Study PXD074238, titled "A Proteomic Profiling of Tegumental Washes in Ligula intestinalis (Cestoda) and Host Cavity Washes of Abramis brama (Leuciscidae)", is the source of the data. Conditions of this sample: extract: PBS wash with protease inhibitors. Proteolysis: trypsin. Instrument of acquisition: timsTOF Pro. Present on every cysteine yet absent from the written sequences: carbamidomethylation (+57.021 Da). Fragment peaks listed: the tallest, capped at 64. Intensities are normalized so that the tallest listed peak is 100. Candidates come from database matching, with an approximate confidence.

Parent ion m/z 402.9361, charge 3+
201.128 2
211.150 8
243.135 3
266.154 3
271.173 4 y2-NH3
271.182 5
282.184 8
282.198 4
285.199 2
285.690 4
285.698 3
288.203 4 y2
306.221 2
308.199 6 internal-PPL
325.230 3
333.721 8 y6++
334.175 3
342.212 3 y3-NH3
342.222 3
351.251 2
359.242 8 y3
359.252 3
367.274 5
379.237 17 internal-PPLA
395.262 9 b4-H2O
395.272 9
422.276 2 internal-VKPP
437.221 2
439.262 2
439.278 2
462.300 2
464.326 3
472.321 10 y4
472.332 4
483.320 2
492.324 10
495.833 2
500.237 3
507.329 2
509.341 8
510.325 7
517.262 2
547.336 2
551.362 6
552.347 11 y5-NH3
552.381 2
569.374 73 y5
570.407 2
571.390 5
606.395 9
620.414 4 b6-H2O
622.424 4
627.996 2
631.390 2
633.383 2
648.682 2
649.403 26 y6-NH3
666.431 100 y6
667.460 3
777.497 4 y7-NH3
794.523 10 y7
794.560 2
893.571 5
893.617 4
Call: TVIVKPPLALR
Probability: 99%
Other contenders: none in contention
Modifications: none | Formula: C57H103N15O13 | Calculated mass: 1205.7860 Da | Precursor error: +0.4 ppm | Explained intensity: 63%